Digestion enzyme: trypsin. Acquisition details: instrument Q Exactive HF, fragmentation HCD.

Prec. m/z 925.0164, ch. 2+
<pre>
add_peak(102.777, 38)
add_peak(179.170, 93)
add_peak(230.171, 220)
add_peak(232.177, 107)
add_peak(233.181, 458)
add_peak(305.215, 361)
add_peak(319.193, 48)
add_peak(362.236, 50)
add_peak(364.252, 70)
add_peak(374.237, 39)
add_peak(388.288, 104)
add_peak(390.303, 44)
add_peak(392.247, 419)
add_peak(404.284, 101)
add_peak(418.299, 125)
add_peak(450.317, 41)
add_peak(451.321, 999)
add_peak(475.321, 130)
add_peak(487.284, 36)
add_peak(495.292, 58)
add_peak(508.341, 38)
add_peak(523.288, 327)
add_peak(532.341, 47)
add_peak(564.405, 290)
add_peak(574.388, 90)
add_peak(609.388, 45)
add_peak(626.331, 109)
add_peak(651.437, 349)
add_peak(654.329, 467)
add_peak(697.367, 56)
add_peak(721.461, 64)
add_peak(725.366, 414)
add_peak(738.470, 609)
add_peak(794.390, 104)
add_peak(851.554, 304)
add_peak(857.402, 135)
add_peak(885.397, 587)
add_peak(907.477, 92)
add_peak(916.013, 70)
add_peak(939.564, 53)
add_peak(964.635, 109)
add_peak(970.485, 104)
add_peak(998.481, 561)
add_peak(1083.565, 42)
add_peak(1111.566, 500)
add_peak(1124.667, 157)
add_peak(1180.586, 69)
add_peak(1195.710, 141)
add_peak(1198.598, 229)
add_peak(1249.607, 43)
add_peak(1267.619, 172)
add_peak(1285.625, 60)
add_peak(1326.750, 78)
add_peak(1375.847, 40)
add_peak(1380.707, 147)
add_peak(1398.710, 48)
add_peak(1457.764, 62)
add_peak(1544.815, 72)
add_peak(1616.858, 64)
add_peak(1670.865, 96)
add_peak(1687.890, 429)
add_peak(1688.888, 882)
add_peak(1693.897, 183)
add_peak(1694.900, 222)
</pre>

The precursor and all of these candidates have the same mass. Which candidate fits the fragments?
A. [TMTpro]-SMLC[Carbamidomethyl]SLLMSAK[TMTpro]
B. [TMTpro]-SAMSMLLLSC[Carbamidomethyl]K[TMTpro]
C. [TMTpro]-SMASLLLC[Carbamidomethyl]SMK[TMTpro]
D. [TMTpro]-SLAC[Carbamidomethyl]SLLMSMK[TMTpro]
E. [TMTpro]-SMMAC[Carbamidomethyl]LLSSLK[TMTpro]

[TMTpro]-SMMAC[Carbamidomethyl]LLSSLK[TMTpro] (E). The b and y ion matches total 7 for A, 4 for B, 6 for C, 4 for D and 19 for E.

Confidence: almost certain
Explained peaks: 451.321 [y1], 738.470 [y4], 885.397 [b5], 998.481 [b6], 1111.566 [b7], 654.329 [b3], 392.247 [b1], 725.366 [b4], 305.215 [whole tag], 651.437 [y3], 523.288 [b2], 851.554 [y5], 564.405 [y2], 1198.598 [b8], 1267.619 [b9-H2O], 1124.667 [y7], 1380.707 [b10-H2O], 1195.710 [y8], 857.402 [a5], 626.331 [a3], 964.635 [y6], 970.485 [a6], 1326.750 [y9], 916.013 [prec-H2O^2+], 364.252 [a1], 1180.586 [b8-H2O], 1285.625 [b9], 495.292 [a2], 697.367 [a4], 1398.710 [b10], 1083.565 [a7]